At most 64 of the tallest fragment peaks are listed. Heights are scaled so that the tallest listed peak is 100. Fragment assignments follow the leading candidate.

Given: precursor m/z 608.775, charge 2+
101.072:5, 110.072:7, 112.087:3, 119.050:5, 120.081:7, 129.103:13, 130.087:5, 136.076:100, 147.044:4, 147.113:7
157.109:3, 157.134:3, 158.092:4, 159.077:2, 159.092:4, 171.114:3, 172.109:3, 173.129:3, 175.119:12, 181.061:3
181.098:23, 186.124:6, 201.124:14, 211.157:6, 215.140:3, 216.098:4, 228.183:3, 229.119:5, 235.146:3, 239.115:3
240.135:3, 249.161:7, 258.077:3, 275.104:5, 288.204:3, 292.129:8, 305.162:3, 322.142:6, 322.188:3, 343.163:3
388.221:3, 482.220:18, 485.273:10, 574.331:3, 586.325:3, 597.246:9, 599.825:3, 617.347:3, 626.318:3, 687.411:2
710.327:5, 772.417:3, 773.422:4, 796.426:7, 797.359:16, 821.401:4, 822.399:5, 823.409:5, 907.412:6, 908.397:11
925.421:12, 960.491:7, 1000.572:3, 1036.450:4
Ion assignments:
175.12,y1
322.19,y2
482.22,y3
597.25,y4
710.33,y5
797.36,y6
925.42,y7
292.13,b2
157.11,y1-H2O
158.09,y1-NH3
305.16,y2-NH3
907.41,y7-H2O
908.40,y7-NH3
1036.45,y8-NH3
275.10,b2-NH3
173.13,SL-CO internal
201.12,SL internal
216.10,QS internal
229.12,LD internal
101.07,immonium Q
112.09,immonium R-NH3
120.08,immonium F
136.08,immonium Y
Interpretation: YQQSLDC(+57.02)FR, probability 0.99
PTMs: carbamidomethylation on C7
Elemental formula: C52H77N15O17S
Bonds covered: 7 of 8
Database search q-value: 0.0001
Measured neutral mass: 1215.535 Da
Residues the ladder does not order: Y1-Q2

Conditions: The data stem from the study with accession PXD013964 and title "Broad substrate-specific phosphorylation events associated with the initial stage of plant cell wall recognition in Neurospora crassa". Sample source (organism): Neurospora crassa. Conditions of this sample: strain: FGSC 2489; genotype: wild type; medium: Vogel's salts, pre-grown on 2% sucrose; treatment: cellobiose; dose: 0.5%; time: 2 minute. Proteolytic enzyme: trypsin. MS/MS acquired on Q Exactive.